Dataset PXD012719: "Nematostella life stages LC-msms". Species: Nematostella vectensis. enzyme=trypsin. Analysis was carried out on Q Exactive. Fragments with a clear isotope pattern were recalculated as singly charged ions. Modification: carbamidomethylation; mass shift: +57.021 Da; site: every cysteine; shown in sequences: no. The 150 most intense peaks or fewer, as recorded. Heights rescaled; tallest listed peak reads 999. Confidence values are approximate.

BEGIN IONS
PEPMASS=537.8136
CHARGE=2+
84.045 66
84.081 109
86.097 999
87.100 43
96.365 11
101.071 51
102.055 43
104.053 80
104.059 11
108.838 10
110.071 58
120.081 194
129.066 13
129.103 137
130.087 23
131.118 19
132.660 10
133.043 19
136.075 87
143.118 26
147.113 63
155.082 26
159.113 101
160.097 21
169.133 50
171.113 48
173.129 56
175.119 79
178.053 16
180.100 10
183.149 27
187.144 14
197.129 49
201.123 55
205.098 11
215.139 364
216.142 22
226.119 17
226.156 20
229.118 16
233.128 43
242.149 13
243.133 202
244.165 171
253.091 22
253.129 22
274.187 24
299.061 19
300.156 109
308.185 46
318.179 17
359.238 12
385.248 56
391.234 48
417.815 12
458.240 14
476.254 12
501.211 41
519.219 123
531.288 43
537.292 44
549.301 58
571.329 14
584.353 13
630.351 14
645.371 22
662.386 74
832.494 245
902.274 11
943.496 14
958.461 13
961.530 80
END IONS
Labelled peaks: 147.113 = y1 +K; 244.165 = y2 +P; 391.234 = y3 +F; 549.301 = y5 +SA; 662.386 = y6 +L; 832.494 = y8 +GL; 961.530 = y9 +E; 243.133 = b2 +IE; 300.156 = b3 +G; 129.103 = y1-18; 130.087 = y1-17; 226.156 = y2-18; 531.288 = y5-18; 215.139 = a2; 143.118 = internal GL-28; 171.113 = internal GL; 173.129 = internal LS-28; 201.123 = internal LS; 84.045 = immonium E-18; 84.081 = immonium K-17; 86.097 = immonium L/I; 102.055 = immonium E; 120.081 = immonium F; 87.100 = immonium L/I M+1; 216.142 = a2 M+1
Best match: IEGLLSAFPK, 99%
PTMs: none | Mass error: +0.5 ppm | Matched intensity: 70% | Bonds covered: 8 of 9 | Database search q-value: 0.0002 | Order not shown by the fragments: S6-A7